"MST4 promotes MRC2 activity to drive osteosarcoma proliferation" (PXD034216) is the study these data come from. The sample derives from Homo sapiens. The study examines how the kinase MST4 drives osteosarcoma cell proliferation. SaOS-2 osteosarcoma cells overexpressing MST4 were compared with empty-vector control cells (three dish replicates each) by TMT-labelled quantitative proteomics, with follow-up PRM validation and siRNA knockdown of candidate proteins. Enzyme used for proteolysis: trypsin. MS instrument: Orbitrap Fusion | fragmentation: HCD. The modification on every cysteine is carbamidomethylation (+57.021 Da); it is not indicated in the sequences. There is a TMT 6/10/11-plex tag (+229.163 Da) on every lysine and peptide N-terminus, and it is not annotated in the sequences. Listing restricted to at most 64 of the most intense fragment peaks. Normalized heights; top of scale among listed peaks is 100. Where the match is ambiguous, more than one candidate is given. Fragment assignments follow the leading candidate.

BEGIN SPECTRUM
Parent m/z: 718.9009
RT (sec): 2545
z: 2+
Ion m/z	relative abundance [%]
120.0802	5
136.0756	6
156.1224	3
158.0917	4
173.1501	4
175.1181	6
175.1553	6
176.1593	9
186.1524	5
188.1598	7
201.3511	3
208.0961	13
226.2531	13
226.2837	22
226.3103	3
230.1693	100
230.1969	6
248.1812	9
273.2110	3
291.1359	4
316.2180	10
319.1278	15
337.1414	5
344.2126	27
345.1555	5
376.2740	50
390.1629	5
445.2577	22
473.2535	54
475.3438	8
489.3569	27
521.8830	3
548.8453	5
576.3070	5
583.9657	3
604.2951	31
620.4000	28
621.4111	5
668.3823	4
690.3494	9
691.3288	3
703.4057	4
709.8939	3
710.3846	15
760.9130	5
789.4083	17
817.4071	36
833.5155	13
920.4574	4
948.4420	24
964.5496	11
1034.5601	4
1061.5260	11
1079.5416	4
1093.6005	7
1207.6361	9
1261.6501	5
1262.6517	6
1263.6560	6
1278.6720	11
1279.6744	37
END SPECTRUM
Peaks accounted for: tag ion = 230.1693, a1 = 316.2180, b1 = 344.2126, internal-MNV = 345.1555, y1 = 376.2740, a2 = 445.2577, b2 = 473.2535, y2 = 489.3569, a3 = 576.3070, b3 = 604.2951, y3 = 620.4000, precursor-H2O(2+) = 709.8939, precursor-NH3(2+) = 710.3846, a5 = 789.4083, b5 = 817.4071, y5 = 833.5155, a6 = 920.4574, b6 = 948.4420, y6 = 964.5496, b7 = 1061.5260, y7 = 1093.6005
Peptide matches:
  NEMNVMLK [99%]
Modified residues: only the fixed ones; Theoretical neutral mass: 1435.7933 Da; Precursor mass error: -4.2 ppm; Share of listed intensity explained: 63%; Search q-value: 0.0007; Protein's organism: Homo sapiens